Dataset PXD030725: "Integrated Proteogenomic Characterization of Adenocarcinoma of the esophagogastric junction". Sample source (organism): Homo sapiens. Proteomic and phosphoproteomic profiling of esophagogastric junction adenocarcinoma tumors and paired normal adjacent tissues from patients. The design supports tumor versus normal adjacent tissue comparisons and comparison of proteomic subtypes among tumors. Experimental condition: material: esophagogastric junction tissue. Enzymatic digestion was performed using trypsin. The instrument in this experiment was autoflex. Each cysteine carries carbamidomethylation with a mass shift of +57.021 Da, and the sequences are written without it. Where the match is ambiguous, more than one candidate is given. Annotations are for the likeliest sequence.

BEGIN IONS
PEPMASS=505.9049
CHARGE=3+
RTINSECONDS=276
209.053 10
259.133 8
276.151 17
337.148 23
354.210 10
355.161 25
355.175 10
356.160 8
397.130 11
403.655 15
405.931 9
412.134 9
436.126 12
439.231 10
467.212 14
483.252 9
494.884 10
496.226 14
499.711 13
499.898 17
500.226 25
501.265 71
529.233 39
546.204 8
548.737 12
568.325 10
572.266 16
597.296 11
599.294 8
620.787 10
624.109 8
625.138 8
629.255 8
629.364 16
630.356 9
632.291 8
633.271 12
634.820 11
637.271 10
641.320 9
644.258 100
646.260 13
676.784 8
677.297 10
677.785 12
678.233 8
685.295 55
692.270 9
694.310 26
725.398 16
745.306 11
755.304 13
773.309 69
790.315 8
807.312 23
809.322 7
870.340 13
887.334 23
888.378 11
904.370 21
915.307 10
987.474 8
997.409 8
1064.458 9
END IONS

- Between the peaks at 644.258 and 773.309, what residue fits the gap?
  It works out to 129.051, which fits glutamate (E) (residue mass 129.043).

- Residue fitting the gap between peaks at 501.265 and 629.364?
  Subtraction gives 128.099, which matches the residue mass of lysine (K) (128.095).

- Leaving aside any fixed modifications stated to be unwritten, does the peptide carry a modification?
  No modifications to list.

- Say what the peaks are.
  276.151 -> y2, 501.265 -> y4, 629.364 -> y5, 987.474 -> y8, 529.233 -> b4, 644.258 -> b5, 773.309 -> b6, 887.334 -> b7, 620.787 -> b10²⁺, 685.295 -> b11²⁺, 259.133 -> y2-NH3, 483.252 -> y4-H2O, 725.398 -> y6-H2O, 755.304 -> b6-H2O, 870.340 -> b7-NH3, 499.711 -> b8-NH3²⁺, 676.784 -> b11-NH3²⁺, 745.306 -> a6, 499.898 -> precursor-H2O³⁺, 500.226 -> precursor-NH3³⁺, 337.148 -> internal PQE-H2O, 354.210 -> internal KPQ, 355.161 -> internal PQE

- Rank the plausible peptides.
  RNEEDENKPQEK
Probability correct: 0.99
Lower-ranked matches: -

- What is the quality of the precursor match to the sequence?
  Computed m/z 505.9060, giving -2.1 ppm error.

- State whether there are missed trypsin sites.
  Count: 1. Location: after R1.

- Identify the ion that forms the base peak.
  m/z 644.258 represents b5, namely the first 5 residues (RNEED), charge 1+.